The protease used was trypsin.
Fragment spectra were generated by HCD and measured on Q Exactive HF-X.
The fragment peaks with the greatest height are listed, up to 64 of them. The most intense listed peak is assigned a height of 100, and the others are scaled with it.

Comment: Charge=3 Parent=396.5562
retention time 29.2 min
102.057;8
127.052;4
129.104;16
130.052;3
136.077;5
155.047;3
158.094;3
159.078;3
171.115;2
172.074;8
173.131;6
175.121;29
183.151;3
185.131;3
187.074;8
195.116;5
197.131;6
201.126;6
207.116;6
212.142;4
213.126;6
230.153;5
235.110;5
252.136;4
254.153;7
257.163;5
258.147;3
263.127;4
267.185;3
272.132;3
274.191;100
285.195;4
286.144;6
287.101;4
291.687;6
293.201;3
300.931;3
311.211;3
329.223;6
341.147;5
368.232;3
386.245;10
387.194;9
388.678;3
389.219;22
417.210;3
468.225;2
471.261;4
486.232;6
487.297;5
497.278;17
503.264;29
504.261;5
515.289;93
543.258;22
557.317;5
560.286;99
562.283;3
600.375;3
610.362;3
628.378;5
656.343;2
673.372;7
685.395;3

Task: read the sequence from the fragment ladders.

Charge 3+ and m/z 396.5562 put the neutral mass of the precursor at 1186.647 Da.

y series read C-terminus first; origin at water plus a proton (19.018):
y1 175.121: +156.103 = R
y2 274.191: +99.070 = V
y3 389.219: +115.028 = D
y4 503.264: +114.045 = N
y5 560.286: +57.022 = G
y6 673.372: +113.086 = L/I
From the last y ion up to MH+: 514.28 = an unassigned stretch

b series, read from the N-terminus, beginning at a proton (1.007):
b2 230.153: +229.146 = possibly K + T
b3 329.223: +99.070 = V
b4 386.245: +57.022 = G
b5 515.289: +129.044 = E
b6 628.378: +113.089 = L/I
b7 685.395: +57.017 = G

Partial sequence: [gap 229.146]VGELGNDVR. Each L may be isoleucine.

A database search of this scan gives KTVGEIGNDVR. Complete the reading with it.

The gap of 229.146 is KT, calculated 229.143.
Its calculated mass is 1186.631 Da, and the precursor gives 1186.647.

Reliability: 99%
Peak identities: y2 = 274.191; y5 = 560.286; b5 = 515.289; y4 = 503.264; y1 = 175.121; y3 = 389.219; y5-NH3 = 543.258; b5-H2O = 497.278; b4 = 386.245; internal-TVGE = 387.194; internal-GN = 172.074; internal-GE = 187.074; imm. E = 102.057; y6 = 673.372; b2-NH3 = 213.126; internal-TV = 201.126; internal-VGE = 286.144; b3 = 329.223; y4-NH3 = 486.232; internal-TV-CO = 173.131; a5 = 487.297; b2 = 230.153; y3^2+ = 195.116; b6 = 628.378; y2-NH3 = 257.163; internal-GND = 287.101; y4^2+ = 252.136; b2-H2O = 212.142; a6 = 600.375; b6-H2O = 610.362; y1-NH3 = 158.094; b4-H2O = 368.232; b5^2+ = 258.147; b7 = 685.395; b3-H2O = 311.211; internal-GE-CO = 159.078; y5-NH3^2+ = 272.132; y6-NH3 = 656.343; internal-IG = 171.115